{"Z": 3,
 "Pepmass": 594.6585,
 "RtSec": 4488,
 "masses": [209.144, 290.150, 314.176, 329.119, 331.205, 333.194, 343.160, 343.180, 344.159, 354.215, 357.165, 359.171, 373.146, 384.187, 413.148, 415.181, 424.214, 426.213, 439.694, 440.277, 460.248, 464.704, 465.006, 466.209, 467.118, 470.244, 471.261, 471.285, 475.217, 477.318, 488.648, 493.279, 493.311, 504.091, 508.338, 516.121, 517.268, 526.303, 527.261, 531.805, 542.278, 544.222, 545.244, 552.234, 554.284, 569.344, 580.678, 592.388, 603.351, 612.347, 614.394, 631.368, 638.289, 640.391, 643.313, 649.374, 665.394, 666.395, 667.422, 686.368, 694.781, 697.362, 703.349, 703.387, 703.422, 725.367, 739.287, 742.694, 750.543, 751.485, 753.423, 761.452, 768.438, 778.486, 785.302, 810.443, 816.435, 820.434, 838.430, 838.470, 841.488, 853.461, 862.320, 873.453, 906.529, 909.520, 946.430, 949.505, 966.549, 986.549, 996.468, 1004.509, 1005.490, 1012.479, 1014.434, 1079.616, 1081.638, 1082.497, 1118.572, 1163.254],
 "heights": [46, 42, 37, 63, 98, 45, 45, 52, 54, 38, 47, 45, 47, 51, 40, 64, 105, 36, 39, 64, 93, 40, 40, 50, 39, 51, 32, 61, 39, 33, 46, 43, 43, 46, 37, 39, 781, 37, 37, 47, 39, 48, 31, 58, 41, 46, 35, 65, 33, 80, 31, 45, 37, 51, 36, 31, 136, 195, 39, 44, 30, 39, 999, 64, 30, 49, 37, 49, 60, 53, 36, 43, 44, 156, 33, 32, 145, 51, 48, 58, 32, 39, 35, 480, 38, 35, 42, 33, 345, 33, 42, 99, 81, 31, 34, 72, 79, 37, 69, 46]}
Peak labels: y3 +GVR = 331.205; y4 +E = 460.248; y5 +G = 517.268; y6 +W = 703.349; y7 +L = 816.435; y8 +G = 873.453; y9 +M = 1004.509; b4 = 440.277; b6 +PQ = 665.394; b7 +L = 778.486; b8 +M = 909.520; b9 +G = 966.549; b10 +L = 1079.616; y3-NH3 = 314.176; y6-H2O^2 = 343.180; b7-NH3 = 761.452; b9-NH3 = 949.505; b10-NH3^2 = 531.805; internal-GEGV = 343.160; internal-WGE = 373.146; internal-PTPQ = 424.214; internal-PQLM = 470.244; internal-PQLMG = 527.261
Call: KLPTPQLMGLWGEGVR [secure, 99%]
Calculated mass: 1780.9658 Da | Intensity explained: 53% | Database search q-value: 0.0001 | Source protein: Complement component C8 beta chain (LOC116045616, A0A8D0AA01) | Location: 442-457

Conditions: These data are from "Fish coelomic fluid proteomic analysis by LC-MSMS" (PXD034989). Digestion was done with trypsin. Measured on timsTOF Pro.